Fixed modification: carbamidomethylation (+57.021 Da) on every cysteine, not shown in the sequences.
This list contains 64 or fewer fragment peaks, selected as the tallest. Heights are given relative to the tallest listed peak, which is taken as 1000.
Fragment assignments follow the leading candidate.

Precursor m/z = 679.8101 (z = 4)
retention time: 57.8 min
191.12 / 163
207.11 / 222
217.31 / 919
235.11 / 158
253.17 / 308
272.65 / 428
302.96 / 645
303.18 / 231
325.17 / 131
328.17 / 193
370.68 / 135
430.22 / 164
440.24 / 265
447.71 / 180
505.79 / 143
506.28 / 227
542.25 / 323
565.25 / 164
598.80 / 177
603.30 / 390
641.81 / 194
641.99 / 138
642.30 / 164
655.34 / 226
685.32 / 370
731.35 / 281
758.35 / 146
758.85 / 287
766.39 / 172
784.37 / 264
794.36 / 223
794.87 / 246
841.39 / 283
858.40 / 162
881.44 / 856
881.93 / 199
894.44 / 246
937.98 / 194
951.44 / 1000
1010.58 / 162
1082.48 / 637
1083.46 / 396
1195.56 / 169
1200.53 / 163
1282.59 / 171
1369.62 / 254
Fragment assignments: y2 (303.18), y3 (440.24), y4 (603.30), y5 (731.35), y6 (894.44), y6++ (447.71), y7 (951.44), y8 (1082.48), y9 (1195.56), y10 (1282.59), y10++ (641.81), y11 (1369.62), y11++ (685.32), y12++ (758.85), y13++ (794.36), y15++ (858.40), b3 (430.22), b5 (655.34), b5++ (328.17), b6 (784.37), b7 (841.39), b10++ (565.25), b11 (1200.53), b2-NH3 (253.17), internal-FS-CO (207.11), internal-FS (235.11), internal-RCPQ (542.25), y13++ iso1 (794.87)
Best candidate: LRCPQEGCGAAFSSLMGYQYHQR
Estimated confidence: almost certain
Modified residues: only the fixed ones
Elemental formula: C115H174N36O35S3
Monoisotopic mass: 2715.2104 Da
Error: +0.3 ppm
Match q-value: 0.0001
Protein match: Zinc finger protein 512B (ZNF512B, Q96KM6)
Position in protein: 594-616
Organism: Homo sapiens
Neutral mass: 2715.211 Da
Residues whose order the peaks leave open: L1-C3, P4-Q5, G9-A10, Q22-R23

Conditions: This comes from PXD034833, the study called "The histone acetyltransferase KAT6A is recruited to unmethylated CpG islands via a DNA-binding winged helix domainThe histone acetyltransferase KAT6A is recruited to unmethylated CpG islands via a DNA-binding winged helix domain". Sample organism: Homo sapiens. Affinity purification–mass spectrometry to identify interaction partners of the histone acetyltransferase KAT6A. FLAG-HA-tagged wild-type KAT6A, a winged helix WH1 KQ-AA DNA-binding mutant and a FLAG-HA-GFP control were stably expressed in HEK293 cells and immunoprecipitated, in biological triplicates. Experimental condition: strain: HEK293; material: cells; extract: FLAG immunoprecipitation. The digesting enzyme was trypsin. The instrument was Q Exactive HF, and the fragmentation method was HCD.